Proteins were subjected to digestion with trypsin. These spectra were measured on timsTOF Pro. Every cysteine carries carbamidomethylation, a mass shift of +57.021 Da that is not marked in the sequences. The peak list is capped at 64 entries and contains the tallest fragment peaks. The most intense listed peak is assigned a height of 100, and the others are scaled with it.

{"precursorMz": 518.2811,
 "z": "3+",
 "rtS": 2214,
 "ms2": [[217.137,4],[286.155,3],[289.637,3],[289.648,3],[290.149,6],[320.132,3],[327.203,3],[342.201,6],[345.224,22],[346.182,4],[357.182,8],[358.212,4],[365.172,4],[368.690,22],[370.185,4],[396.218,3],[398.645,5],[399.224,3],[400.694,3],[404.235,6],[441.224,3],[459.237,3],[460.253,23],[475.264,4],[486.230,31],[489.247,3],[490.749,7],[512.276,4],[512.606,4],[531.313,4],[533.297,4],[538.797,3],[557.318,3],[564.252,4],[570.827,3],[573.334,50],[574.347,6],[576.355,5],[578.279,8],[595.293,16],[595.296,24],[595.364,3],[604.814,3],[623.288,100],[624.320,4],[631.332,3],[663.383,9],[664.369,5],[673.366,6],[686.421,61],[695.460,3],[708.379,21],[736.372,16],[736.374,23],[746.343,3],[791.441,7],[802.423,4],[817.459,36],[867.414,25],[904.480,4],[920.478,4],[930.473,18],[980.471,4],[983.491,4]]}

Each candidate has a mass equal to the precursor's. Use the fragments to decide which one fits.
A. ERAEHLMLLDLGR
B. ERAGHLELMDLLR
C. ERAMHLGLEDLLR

Candidate A. Ion matches (b and y): 13 for A, 2 for B and 3 for C.

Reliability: almost certain
Assignments: 286.155 b2, 342.201 internal LLD, 345.224 y3, 368.690 b6++, 399.224 internal LDLG, 460.253 y4, 475.264 y12+++, 486.230 b4, 490.749 b8++, 512.276 precursor-H2O+++, 512.606 precursor-NH3+++, 573.334 y5, 595.293 a5, 604.814 b10++, 623.288 b5, 686.421 y6, 708.379 a6, 736.374 b6, 817.459 y7, 867.414 b7